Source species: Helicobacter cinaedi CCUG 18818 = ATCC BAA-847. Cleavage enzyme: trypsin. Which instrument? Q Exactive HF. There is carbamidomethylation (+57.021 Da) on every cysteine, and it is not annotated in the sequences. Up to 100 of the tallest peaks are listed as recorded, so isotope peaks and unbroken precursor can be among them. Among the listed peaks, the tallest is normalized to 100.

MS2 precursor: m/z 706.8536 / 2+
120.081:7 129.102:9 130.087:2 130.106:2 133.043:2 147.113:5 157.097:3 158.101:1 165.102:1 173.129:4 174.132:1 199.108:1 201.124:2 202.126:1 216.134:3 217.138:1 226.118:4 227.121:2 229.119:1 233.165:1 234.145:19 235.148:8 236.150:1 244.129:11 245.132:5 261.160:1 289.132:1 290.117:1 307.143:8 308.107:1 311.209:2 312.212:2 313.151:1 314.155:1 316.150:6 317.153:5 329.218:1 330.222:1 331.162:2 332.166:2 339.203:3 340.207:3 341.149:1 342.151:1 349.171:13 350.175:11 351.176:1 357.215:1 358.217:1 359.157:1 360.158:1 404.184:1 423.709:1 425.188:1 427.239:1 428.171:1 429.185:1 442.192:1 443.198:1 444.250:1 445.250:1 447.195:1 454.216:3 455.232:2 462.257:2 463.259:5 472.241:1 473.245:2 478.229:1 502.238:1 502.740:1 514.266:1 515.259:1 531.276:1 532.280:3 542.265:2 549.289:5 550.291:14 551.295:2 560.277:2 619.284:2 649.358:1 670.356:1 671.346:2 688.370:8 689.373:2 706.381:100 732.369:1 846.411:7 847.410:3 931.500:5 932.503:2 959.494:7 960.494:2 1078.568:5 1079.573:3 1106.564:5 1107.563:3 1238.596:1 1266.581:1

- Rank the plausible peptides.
  FARDELNLFCK
Assignment confidence: 0.99

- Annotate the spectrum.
  * 147.113 = y1
* 307.143 = y2
* 454.216 = y3
* 619.284 = b5
* 732.369 = b6
* 846.411 = b7
* 423.709 = b7++
* 959.494 = b8
* 1106.564 = b9
* 129.102 = y1-H2O
* 130.087 = y1-NH3
* 289.132 = y2-H2O
* 290.117 = y2-NH3
* 549.289 = y4-H2O
* 931.500 = a8
* 1078.568 = a9
* 514.266 = int(RDEL)
* 120.081 = imm(F)
* 133.043 = imm(C(cam))
* 130.106 = y1-H2O 13C
* 847.410 = b7 13C
* 932.503 = a8 13C
* 960.494 = b8 13C
* 1079.573 = a9 13C
* 1107.563 = b9 13C

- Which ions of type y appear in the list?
  y1, y2 and y3.

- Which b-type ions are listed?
  b5, b6, b7, b8 and b9.

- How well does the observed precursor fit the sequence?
  m/z calculated: 706.8532. Resulting error: +0.6 ppm.

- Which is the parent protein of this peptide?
  HrgA protein (hrgA, A0AAI8MQ74), residues 114 to 124.